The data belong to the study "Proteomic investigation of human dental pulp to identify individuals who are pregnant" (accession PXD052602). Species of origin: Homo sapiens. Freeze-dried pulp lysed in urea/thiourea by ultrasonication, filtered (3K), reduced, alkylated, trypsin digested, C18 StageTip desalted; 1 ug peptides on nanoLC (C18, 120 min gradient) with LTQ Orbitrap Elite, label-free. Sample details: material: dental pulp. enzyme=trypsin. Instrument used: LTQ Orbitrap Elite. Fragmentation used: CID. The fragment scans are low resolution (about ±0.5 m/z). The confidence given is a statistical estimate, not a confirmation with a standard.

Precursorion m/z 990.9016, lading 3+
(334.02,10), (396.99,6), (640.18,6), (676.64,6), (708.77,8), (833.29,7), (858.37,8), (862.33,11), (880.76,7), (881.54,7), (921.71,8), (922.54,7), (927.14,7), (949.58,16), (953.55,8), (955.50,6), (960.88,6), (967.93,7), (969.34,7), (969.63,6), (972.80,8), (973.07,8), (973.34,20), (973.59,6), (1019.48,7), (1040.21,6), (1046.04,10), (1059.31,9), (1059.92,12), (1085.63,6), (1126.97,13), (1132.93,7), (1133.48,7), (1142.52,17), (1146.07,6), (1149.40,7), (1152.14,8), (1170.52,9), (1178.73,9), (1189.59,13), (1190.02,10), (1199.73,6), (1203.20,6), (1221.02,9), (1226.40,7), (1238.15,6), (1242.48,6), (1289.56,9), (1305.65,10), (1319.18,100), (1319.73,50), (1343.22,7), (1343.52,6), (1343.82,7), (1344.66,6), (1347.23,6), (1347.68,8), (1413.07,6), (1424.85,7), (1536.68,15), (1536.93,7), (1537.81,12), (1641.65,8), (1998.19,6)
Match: RLGSLLPVLSPTSLPSPLPATLETPVPAF
Confidence in the match: 90%
Competing matches: none close
Modifications: none | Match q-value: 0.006 | Protein match: Nestin (NES, P48681) | Residues: 343-371 | Taxon: Homo sapiens | Measured neutral mass: 2969.683 Da | Residues the ladder does not order: R1-L6, P7-L9, S10-P11, T12-L14, P15-P17, P19-E23, P25-V26, P27-F29
Matched peaks:
334.02 y3
1142.52 y11
1536.68 y15
640.18 b6
949.58 b9
1133.48 b11
858.37 b17(2+)
1170.52 b23(2+)
1221.02 b24(2+)
1319.18 b26(2+)
1019.48 b10-NH3
708.77 b14-H2O(2+)